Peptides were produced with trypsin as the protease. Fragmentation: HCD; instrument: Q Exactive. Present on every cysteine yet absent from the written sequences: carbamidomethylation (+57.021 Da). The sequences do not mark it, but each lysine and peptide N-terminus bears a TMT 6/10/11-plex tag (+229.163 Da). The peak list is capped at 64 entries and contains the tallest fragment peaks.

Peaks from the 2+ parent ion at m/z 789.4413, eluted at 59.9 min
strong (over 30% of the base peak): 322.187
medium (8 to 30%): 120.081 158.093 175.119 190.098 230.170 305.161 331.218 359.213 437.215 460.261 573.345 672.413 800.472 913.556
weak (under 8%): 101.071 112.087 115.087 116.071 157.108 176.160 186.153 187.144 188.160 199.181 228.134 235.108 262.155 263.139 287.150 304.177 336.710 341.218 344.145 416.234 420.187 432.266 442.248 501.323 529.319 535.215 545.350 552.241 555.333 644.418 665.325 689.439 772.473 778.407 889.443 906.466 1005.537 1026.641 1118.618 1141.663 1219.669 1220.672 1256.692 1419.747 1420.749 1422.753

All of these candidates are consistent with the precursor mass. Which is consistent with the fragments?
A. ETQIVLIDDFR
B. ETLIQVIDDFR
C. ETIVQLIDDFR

Final answer: C, ETIVQLIDDFR. Ion matches (b and y): 15 for A, 15 for B and 19 for C.

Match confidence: 0.99
Identified fragments:
101.071	immonium Q
112.087	immonium R-NH3
120.081	immonium F
157.108	y1-H2O
158.093	y1-NH3
175.119	y1
228.134	int VQ
230.170	tag ion
304.177	y2-H2O
305.161	y2-NH3
322.187	y2
331.218	a1
341.218	int IVQ
344.145	int IDD
359.213	b1
420.187	y3-NH3
432.266	a2
437.215	y3
442.248	b2-H2O
460.261	b2
535.215	y4-NH3
545.350	a3
552.241	y4
555.333	b3-H2O
573.345	b3
644.418	a4
665.325	y5
672.413	b4
772.473	a5
778.407	y6
800.472	b5
889.443	y7-NH3
906.466	y7
913.556	b6
1005.537	y8
1026.641	b7
1118.618	y9
1141.663	b8
1219.669	y10
1256.692	b9